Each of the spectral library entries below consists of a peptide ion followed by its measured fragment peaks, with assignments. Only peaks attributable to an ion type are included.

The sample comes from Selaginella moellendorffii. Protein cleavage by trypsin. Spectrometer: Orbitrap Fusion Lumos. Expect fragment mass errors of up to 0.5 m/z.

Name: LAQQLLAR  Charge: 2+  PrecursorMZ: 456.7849
246.2 ... 35 y2
313.3 ... 9 b3
359.4 ... 36 y3
364.9 ... 81 y6++
400.5 ... 18 y7++
424.3 ... 12 b4-NH3
441.4 ... 18 b4
442.3 ... 7 b4 13C
447.5 ... 100 prec-H2O++
472.4 ... 24 y4
473.5 ... 9 y4 13C
537.4 ... 10 b5-NH3
554.5 ... 30 b5
555.5 ... 8 b5 13C
600.5 ... 45 y5
601.4 ... 20 y5 13C
650.5 ... 7 b6-NH3
667.6 ... 32 b6
668.6 ... 7 b6 13C
711.6 ... 7 y6-NH3
728.7 ... 48 y6
729.6 ... 15 y6 13C
738.5 ... 16 b7
739.6 ... 8 b7 13C
799.7 ... 11 y7
ID confidence: very high, 99%